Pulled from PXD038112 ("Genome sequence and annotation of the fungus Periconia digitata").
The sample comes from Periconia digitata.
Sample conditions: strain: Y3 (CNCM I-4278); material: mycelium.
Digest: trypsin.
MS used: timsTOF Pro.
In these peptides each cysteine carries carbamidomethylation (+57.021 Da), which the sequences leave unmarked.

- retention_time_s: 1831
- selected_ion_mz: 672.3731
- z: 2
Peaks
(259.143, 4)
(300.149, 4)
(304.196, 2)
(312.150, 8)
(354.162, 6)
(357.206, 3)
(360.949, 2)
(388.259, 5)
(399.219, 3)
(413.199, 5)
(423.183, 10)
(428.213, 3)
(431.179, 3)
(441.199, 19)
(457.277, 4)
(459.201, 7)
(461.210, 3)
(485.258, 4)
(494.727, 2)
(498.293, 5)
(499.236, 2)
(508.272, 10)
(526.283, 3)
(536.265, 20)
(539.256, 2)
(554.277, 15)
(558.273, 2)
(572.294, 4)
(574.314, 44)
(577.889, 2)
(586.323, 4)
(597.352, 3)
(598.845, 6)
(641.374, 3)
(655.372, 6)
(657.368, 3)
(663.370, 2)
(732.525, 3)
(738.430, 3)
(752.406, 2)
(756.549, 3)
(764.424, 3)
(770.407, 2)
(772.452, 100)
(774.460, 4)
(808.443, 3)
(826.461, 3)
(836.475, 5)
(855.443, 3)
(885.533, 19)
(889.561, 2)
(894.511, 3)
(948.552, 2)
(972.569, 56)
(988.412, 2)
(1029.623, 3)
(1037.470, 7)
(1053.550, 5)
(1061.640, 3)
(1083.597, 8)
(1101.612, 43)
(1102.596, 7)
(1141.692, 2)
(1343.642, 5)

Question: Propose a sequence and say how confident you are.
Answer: ELESIVVGEIQK 99%

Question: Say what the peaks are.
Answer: y3 +IQK at 388.26, y5 +GE at 574.31, y7 +VV at 772.45, y8 +I at 885.53, y9 +S at 972.57, y10 +E at 1101.61, b4 at 459.20, b5 +I at 572.29, y6-H2O at 655.37, y10-H2O at 1083.60, y11-H2O++ at 598.85, b3-H2O at 354.16, b4-H2O at 441.20, b5-H2O at 554.28, b7-H2O at 752.41, prec-H2O++ at 663.37, internal VGEI at 399.22, internal GEIQ at 428.21

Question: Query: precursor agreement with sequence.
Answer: Referenced to the computed m/z of 672.3745, the error is -2.0 ppm.

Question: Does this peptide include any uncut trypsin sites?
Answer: Zero missed sites.